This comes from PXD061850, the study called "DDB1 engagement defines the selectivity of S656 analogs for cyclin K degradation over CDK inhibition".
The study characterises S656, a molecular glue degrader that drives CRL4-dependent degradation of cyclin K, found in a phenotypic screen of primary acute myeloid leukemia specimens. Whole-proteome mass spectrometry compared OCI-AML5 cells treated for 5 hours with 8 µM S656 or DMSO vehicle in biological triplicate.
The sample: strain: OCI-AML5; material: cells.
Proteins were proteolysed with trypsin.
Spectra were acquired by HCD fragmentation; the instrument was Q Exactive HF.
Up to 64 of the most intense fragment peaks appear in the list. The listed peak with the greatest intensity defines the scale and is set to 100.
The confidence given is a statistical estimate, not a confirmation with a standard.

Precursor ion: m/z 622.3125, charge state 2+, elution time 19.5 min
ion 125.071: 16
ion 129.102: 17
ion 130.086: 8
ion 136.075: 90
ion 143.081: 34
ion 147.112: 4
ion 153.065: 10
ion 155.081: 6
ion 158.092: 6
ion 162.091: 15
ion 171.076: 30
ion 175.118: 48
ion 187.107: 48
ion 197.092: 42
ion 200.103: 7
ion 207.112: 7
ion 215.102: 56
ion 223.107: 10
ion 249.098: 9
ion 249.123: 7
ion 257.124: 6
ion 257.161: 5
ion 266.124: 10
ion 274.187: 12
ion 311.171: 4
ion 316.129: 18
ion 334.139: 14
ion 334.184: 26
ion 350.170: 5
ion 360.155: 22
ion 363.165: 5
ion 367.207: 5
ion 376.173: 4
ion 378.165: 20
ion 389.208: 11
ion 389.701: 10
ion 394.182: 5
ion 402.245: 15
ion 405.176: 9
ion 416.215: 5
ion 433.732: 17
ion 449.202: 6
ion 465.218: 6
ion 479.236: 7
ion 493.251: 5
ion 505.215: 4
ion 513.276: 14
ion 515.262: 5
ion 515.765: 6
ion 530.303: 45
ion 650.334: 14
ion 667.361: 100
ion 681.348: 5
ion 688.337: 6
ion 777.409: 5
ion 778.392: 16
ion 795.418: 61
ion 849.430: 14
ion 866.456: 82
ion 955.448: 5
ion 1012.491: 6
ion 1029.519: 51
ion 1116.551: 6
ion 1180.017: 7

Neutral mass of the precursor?
1242.610 Da, from (m/z − 1.00728) × 2.

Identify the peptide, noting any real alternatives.
(+26.02)-TSYAQHQQVR (0.90)

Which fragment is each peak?
136.075: immonium Y; 158.092: y1-NH3; 175.118: y1; 187.107: a2; 197.092: b2-H2O; 200.103: internal AQ; 215.102: b2; 257.124: internal QQ; 257.161: y2-NH3; 266.124: internal QH; 274.187: y2; 334.184: y5(2+); 350.170: a3; 360.155: b3-H2O; 363.165: internal YAQ; 378.165: b3; 389.701: y6-NH3(2+); 394.182: internal QHQ; 402.245: y3; 433.732: y7(2+); 449.202: b4; 465.218: internal AQHQ; 493.251: internal HQQV; 513.276: y4-NH3; 515.262: y8(2+); 515.765: y8(2+) 13C; 530.303: y4; 650.334: y5-NH3; 667.361: y5; 778.392: y6-NH3; 795.418: y6; 849.430: y7-NH3; 866.456: y7; 1012.491: y8-NH3; 1029.519: y8; 1116.551: y9

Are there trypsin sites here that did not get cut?
Count: 0.

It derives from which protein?
Small ribosomal subunit protein eS1 (RPS3A, P61247), residues 153 to 162.

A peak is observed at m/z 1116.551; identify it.
Ion y9 is the peak at m/z 1116.551: the last 9 residues (SYAQHQQVR), charge 1+.